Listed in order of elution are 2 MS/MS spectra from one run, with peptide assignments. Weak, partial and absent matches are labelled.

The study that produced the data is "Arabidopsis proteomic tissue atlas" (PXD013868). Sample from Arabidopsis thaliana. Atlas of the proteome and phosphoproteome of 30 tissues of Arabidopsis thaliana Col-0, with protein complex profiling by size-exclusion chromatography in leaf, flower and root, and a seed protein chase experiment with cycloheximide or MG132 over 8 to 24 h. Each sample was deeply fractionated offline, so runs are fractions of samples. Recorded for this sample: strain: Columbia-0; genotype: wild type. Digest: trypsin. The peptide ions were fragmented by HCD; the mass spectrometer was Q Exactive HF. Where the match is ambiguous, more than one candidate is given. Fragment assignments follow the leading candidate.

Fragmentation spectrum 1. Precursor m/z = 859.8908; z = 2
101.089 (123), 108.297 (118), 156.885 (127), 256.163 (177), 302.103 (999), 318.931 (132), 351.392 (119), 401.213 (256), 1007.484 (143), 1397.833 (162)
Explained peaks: 401.213 [y_3] | 256.163 [b_3]
Call: VVGMEEDSSMGPVPER - 45%
Neutral mass: 1717.767 Da

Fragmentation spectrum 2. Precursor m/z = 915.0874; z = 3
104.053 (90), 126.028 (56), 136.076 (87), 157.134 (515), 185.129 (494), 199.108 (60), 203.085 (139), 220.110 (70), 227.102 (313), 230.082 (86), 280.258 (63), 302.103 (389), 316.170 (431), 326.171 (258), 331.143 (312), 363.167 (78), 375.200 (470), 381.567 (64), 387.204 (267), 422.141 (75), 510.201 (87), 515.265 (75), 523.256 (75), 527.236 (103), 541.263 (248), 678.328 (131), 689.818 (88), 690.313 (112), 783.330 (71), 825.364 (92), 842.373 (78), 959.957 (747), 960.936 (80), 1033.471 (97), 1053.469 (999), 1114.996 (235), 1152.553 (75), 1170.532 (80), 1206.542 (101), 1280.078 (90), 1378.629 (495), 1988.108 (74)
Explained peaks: 375.200 [y_3] | 842.373 [y_7] | 1053.469 [y_9] | 527.236 [y_9++] | 1152.553 [y_10] | 1378.629 [y_12] | 689.818 [y_12++] | 959.957 [y_17++] | 1033.471 [y_18++] | 1114.996 [y_19++] | 1280.078 [y_22++] | 185.129 [b_2] | 316.170 [b_3] | 387.204 [b_4] | 515.265 [b_5] | 678.328 [b_6] | 825.364 [b_7] | 1170.532 [y_20-NH3++] | 157.134 [a_2] | 199.108 [int PE-CO] | 203.085 [int MA] | 227.102 [int PE] | 326.171 [int PLD] | 331.143 [int MAQ] | 363.167 [int AQY] | 510.201 [int AQYM(+15.99)] | 541.263 [int PLDSQ] | 104.053 [immonium M] | 136.076 [immonium Y]
Call: AIMAQYM(+15.99)PLDSQPEVPNHTNDERA - 90%
Neutral mass: 2742.240 Da